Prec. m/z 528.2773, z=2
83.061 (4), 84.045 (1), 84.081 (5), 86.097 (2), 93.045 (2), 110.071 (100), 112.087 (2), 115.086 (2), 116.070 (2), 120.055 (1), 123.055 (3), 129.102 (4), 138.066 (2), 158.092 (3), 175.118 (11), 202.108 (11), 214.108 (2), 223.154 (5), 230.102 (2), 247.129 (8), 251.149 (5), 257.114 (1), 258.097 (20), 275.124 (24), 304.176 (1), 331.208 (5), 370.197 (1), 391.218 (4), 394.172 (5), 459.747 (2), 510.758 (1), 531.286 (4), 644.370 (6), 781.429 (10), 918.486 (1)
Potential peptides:
* HHHLAEGVR	confident
Modifications: none
Molecular formula: C45H70N18O12
Monoisotopic mass: 1054.5421 Da
Cleavages seen: 6 of 8
Residues whose order the peaks leave open: A5-E6, G7-V8
Annotation: 84.05 E-H2O immonium, 86.10 L/I immonium, 110.07 H immonium, 112.09 R-NH3 immonium, 158.09 y1-NH3, 175.12 y1, 223.15 int. HL-CO, 247.13 a2, 251.15 int. HL, 257.11 b2-H2O, 275.12 b2, 331.21 y3, 391.22 y7++, 394.17 b3-H2O, 459.75 y8++, 531.29 y5, 644.37 y6, 781.43 y7, 918.49 y8

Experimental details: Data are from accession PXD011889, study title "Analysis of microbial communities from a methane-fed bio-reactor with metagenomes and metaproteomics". Microbial communities from a methane-fed bioreactor using selenate as the electron acceptor were studied to link community members to methane oxidation and selenate reduction. Metagenomes from biological replicates served as the protein database for metaproteomic detection of expressed proteins. Sample details: organism: bioreactor microbial community (Methylocystis, Pseudoxanthomonas, Meiothermus); treatment: methane with selenate as electron acceptor. The proteins underwent trypsin digestion. How were the spectra acquired? On Q Exactive Plus, using HCD.